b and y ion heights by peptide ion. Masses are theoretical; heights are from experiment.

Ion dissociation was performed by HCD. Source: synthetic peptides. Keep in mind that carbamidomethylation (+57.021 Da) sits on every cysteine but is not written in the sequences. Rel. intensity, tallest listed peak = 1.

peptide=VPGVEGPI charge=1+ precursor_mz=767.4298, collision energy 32
• 197.128 — 0.140 <b2>
• 229.155 — 0.530 <y2>
• 254.150 — 0.710 <b3>
• 286.176 — 0.240 <y3>
• 353.218 — 0.380 <b4>
• 415.219 — 0.180 <y4>
• 482.261 — 0.650 <b5>
• 539.282 — 0.320 <b6>
• 571.309 — 0.050 <y6>
• 636.335 — 0.040 <b7>
• 668.361 — 1.000 <y7>

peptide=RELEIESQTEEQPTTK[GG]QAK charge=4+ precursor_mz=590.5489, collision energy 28
• 147.113 — 0.080 <y1>
• 218.150 — 0.060 <y2>
• 264.642 — 0.030 <b4++>
• 321.184 — 0.030 <b5++>
• 345.201 — 0.030 <y5++>
• 346.208 — 0.030 <y3>
• 385.706 — 0.120 <b6++>
• 399.235 — 0.070 <b3>
• 429.222 — 0.060 <b7++>
• 444.251 — 0.290 <y7++>
• 508.280 — 0.060 <y8++>
• 528.278 — 1.000 <b4>
• 543.775 — 0.050 <b9++>
• 572.801 — 0.090 <y9++>
• 637.323 — 0.090 <y10++>
• 641.362 — 0.810 <b5>
• 687.847 — 0.330 <y11++>
• 689.394 — 0.220 <y5>
• 751.876 — 0.080 <y12++>
• 770.404 — 0.620 <b6>
• 790.442 — 0.060 <y6>
• 795.392 — 0.220 <y13++>
• 835.897 — 0.040 <b14++>
• 857.436 — 0.100 <b7>
• 887.495 — 0.870 <y7>
• 985.495 — 0.060 <b8>
• 1015.553 — 0.050 <y8>
• 1144.596 — 0.080 <y9>
• 1273.638 — 0.030 <y10>
• 1374.686 — 0.040 <y11>

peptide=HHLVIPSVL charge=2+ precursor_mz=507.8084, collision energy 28
• 132.102 — 0.230 <y1>
• 231.170 — 0.180 <y2>
• 244.142 — 0.020 <b4++>
• 275.125 — 0.180 <b2>
• 300.684 — 0.060 <b5++>
• 318.202 — 0.020 <y3>
• 349.211 — 0.090 <b6++>
• 388.209 — 0.080 <b3>
• 392.727 — 0.100 <b7++>
• 415.255 — 0.320 <y4>
• 442.261 — 0.010 <b8++>
• 487.278 — 0.300 <b4>
• 528.339 — 0.040 <y5>
• 600.362 — 1.000 <b5>
• 784.446 — 0.390 <b7>
• 883.515 — 0.190 <b8>

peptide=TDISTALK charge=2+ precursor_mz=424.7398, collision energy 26
• 147.113 — 0.080 <y1>
• 217.082 — 0.530 <b2>
• 260.197 — 0.090 <y2>
• 316.703 — 0.030 <y6++>
• 330.166 — 0.030 <b3>
• 331.234 — 0.060 <y3>
• 374.216 — 0.020 <y7++>
• 432.282 — 0.140 <y4>
• 519.314 — 0.770 <y5>
• 632.398 — 1.000 <y6>
• 747.425 — 0.410 <y7>

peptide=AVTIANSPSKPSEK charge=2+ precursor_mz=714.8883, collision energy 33
• 147.113 — 0.090 <y1>
• 171.113 — 0.350 <b2>
• 272.160 — 0.710 <b3>
• 276.155 — 0.040 <y2>
• 363.187 — 0.050 <y3>
• 385.245 — 0.190 <b4>
• 386.714 — 0.020 <y7++>
• 430.230 — 0.040 <y8++>
• 456.282 — 0.100 <b5>
• 460.240 — 0.770 <y4>
• 487.251 — 0.100 <y9++>
• 522.770 — 0.260 <y10++>
• 570.325 — 0.050 <b6>
• 579.312 — 0.250 <y11++>
• 588.335 — 0.070 <y5>
• 629.836 — 0.560 <y12++>
• 657.357 — 0.090 <b7>
• 675.367 — 0.040 <y6>
• 679.370 — 0.050 <y13++>
• 754.409 — 0.060 <b8>
• 772.420 — 0.680 <y7>
• 841.441 — 0.060 <b9>
• 859.452 — 0.380 <y8>
• 973.495 — 0.670 <y9>
• 1044.532 — 1.000 <y10>
• 1157.616 — 0.190 <y11>
• 1258.664 — 0.210 <y12>
• 1282.664 — 0.020 <b13>

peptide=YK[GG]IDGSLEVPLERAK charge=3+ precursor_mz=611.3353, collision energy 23
• 136.074 — 0.050 <immonium Y>
• 147.113 — 0.030 <y1>
• 357.219 — 0.600 <y6++>
• 406.208 — 0.150 <b2>
• 406.753 — 0.190 <y7++>
• 446.232 — 0.050 <b7++>
• 471.274 — 0.020 <y8++>
• 503.294 — 0.030 <y4>
• 510.753 — 0.250 <b8++>
• 519.293 — 0.080 <b3>
• 560.288 — 0.090 <b9++>
• 599.843 — 0.070 <y11++>
• 616.378 — 0.050 <y5>
• 634.320 — 0.020 <b4>
• 657.357 — 0.210 <y12++>
• 713.430 — 1.000 <y6>
• 713.899 — 0.690 <y13++>
• 778.373 — 0.080 <b6>
• 812.499 — 0.080 <y7>
• 834.968 — 0.060 <y14++>
• 843.446 — 0.030 <b14++>
• 891.457 — 0.110 <b7>
• 941.541 — 0.040 <y8>
• 1020.500 — 0.460 <b8>
• 1119.568 — 0.180 <b9>

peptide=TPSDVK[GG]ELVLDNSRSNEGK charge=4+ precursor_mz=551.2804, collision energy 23
• 147.113 — 0.010 <y1>
• 199.108 — 0.060 <b2>
• 204.134 — 0.050 <y2>
• 371.690 — 0.130 <b6++>
• 373.851 — 0.020 <y10+++>
• 401.167 — 0.040 <b4>
• 406.874 — 0.030 <y11+++>
• 436.211 — 0.120 <b7++>
• 444.569 — 0.060 <y12+++>
• 446.218 — 0.050 <y8++>
• 447.220 — 0.020 <y4>
• 492.753 — 0.230 <b8++>
• 500.235 — 0.140 <b5>
• 503.731 — 0.200 <y9++>
• 542.288 — 0.220 <b9++>
• 560.273 — 0.910 <y10++>
• 568.295 — 0.100 <y14+++>
• 598.830 — 0.040 <b10++>
• 601.318 — 0.070 <y15+++>
• 609.807 — 1.000 <y11++>
• 639.661 — 0.020 <y16+++>
• 656.343 — 0.020 <b11++>
• 666.349 — 0.450 <y12++>
• 666.996 — 0.030 <b17+++>
• 668.671 — 0.200 <y17+++>
• 701.022 — 0.120 <y18+++>
• 713.365 — 0.010 <b12++>
• 730.871 — 0.360 <y13++>
• 851.940 — 0.010 <y14++>
• 871.416 — 0.060 <b7>
• 984.500 — 0.040 <b8>

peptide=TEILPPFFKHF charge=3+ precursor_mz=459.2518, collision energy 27
• 166.086 — 0.060 <y1>
• 231.098 — 0.270 <b2>
• 303.145 — 0.070 <y2>
• 344.182 — 0.060 <b3>
• 411.719 — 0.070 <y6++>
• 431.240 — 0.010 <y3>
• 457.266 — 0.030 <b4>
• 460.245 — 1.000 <y7++>
• 516.787 — 0.100 <y8++>
• 554.318 — 0.020 <b5>
• 573.329 — 0.040 <y9++>
• 578.309 — 0.040 <y4>
• 637.850 — 0.020 <y10++>
• 725.377 — 0.040 <y5>
• 822.430 — 0.160 <y6>
• 919.482 — 0.230 <y7>

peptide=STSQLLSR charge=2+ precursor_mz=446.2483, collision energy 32
• 175.119 — 0.210 <y1>
• 189.087 — 0.360 <b2>
• 262.151 — 0.260 <y2>
• 352.208 — 0.020 <y6++>
• 375.235 — 0.440 <y3>
• 404.178 — 0.020 <b4>
• 488.319 — 0.620 <y4>
• 616.378 — 0.290 <y5>
• 703.410 — 1.000 <y6>
• 804.457 — 0.030 <y7>

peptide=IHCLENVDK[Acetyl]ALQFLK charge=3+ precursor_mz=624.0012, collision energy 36
• 147.113 — 0.860 <y1>
• 204.136 — 0.300 <y3++>
• 251.150 — 0.710 <b2>
• 260.197 — 0.610 <y2>
• 407.265 — 0.880 <y3>
• 411.181 — 1.000 <b3>
• 524.265 — 0.220 <b4>
• 535.324 — 0.240 <y4>
• 648.408 — 0.810 <y5>
• 653.308 — 0.290 <b5>
• 719.445 — 0.870 <y6>
• 767.350 — 0.710 <b6>
• 866.419 — 0.650 <b7>
• 889.551 — 0.230 <y7>
• 981.446 — 0.190 <b8>
• 1004.578 — 0.610 <y8>

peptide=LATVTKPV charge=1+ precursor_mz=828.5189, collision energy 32
• 185.128 — 0.180 <b2>
• 215.139 — 0.500 <y2>
• 286.176 — 1.000 <b3>
• 343.234 — 0.240 <y3>
• 385.245 — 0.350 <b4>
• 444.282 — 0.140 <y4>
• 486.292 — 0.550 <b5>
• 614.387 — 0.260 <b6>

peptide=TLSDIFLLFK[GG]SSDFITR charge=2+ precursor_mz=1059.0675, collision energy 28
• 175.119 — 0.070 <y1>
• 215.139 — 0.090 <b2>
• 276.167 — 0.110 <y2>
• 389.251 — 0.050 <y3>
• 417.198 — 0.220 <b4>
• 530.282 — 0.130 <b5>
• 536.319 — 0.120 <y4>
• 651.346 — 0.080 <y5>
• 664.354 — 0.040 <y10++>
• 677.350 — 0.250 <b6>
• 738.378 — 0.210 <y6>
• 790.435 — 0.210 <b7>
• 794.430 — 0.090 <y12++>
• 825.410 — 0.520 <y7>
• 850.972 — 0.040 <y13++>
• 903.519 — 0.120 <b8>
• 908.486 — 0.090 <y14++>
• 952.002 — 0.120 <y15++>
• 1008.544 — 0.050 <y16++>
• 1050.587 — 0.210 <b9>
• 1067.548 — 0.490 <y8>
• 1214.616 — 1.000 <y9>
• 1292.725 — 0.090 <b10>
• 1327.700 — 0.760 <y10>
• 1440.785 — 0.360 <y11>
• 1587.853 — 0.350 <y12>

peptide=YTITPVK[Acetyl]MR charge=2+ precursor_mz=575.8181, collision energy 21
• 175.119 — 0.010 <y1>
• 265.118 — 0.130 <b2>
• 336.697 — 0.090 <y5++>
• 378.202 — 0.030 <b3>
• 387.221 — 0.040 <y6++>
• 443.763 — 0.060 <y7++>
• 476.265 — 0.020 <y3>
• 479.250 — 0.160 <b4>
• 576.303 — 1.000 <b5>
• 672.386 — 0.480 <y5>
• 773.434 — 0.280 <y6>
• 886.518 — 0.190 <y7>
• 987.566 — 0.020 <y8>